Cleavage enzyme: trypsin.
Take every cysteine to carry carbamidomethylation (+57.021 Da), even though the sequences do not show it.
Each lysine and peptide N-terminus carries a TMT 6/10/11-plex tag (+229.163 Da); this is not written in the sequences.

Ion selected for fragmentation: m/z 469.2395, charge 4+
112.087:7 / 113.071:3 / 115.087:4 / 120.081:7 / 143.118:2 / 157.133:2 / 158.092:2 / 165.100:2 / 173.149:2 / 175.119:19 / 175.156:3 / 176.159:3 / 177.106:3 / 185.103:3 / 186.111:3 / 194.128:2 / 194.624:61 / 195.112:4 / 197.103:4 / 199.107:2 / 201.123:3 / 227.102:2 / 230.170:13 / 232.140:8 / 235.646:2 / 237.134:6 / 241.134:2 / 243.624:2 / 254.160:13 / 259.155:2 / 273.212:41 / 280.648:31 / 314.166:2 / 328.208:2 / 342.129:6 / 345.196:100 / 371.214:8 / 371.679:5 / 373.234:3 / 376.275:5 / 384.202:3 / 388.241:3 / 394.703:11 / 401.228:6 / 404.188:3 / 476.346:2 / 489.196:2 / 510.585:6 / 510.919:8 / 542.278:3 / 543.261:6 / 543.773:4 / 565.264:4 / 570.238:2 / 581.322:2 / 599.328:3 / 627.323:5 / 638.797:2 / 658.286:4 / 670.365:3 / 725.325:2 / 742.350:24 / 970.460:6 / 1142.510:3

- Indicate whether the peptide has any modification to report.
  None to report.

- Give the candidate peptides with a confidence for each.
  {"DPRFPEDLDGDGRR": "very high"}

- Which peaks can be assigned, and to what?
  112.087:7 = immonium R-NH3 / 113.071:3 = unknown / 115.087:4 = unknown / 120.081:7 = immonium F / 143.118:2 = unknown / 157.133:2 = unknown / 158.092:2 = y1-NH3 / 165.100:2 = unknown / 173.149:2 = unknown / 175.119:19 = y1 / 175.156:3 = unknown / 176.159:3 = unknown / 177.106:3 = unknown / 185.103:3 = unknown / 186.111:3 = y3-NH3^2+ / 194.128:2 = unknown / 194.624:61 = y3^2+ / 195.112:4 = unknown / 197.103:4 = unknown / 199.107:2 = internal PE-CO / 201.123:3 = unknown / 227.102:2 = internal PE / 230.170:13 = whole tag / 232.140:8 = unknown / 235.646:2 = unknown / 237.134:6 = unknown / 241.134:2 = unknown / 243.624:2 = y4-NH3^2+ / 254.160:13 = internal PR / 259.155:2 = unknown / 273.212:41 = unknown / 280.648:31 = y5^2+ / 314.166:2 = unknown / 328.208:2 = unknown / 342.129:6 = internal PED / 345.196:100 = b1 / 371.214:8 = y3-NH3 / 371.679:5 = unknown / 373.234:3 = unknown / 376.275:5 = unknown / 384.202:3 = unknown / 388.241:3 = y3 / 394.703:11 = y7^2+ / 401.228:6 = internal PRF / 404.188:3 = unknown / 476.346:2 = unknown / 489.196:2 = internal FPED / 510.585:6 = y13^3+ / 510.919:8 = y13^3+ M+1 / 542.278:3 = y5-H2O / 543.261:6 = y5-NH3 / 543.773:4 = b7^2+ / 565.264:4 = y10^2+ / 570.238:2 = internal PEDLD / 581.322:2 = b3-NH3 / 599.328:3 = unknown / 627.323:5 = internal PRFPE / 638.797:2 = y11^2+ / 658.286:4 = y6-NH3 / 670.365:3 = unknown / 725.325:2 = unknown / 742.350:24 = internal PRFPED / 970.460:6 = unknown / 1142.510:3 = unknown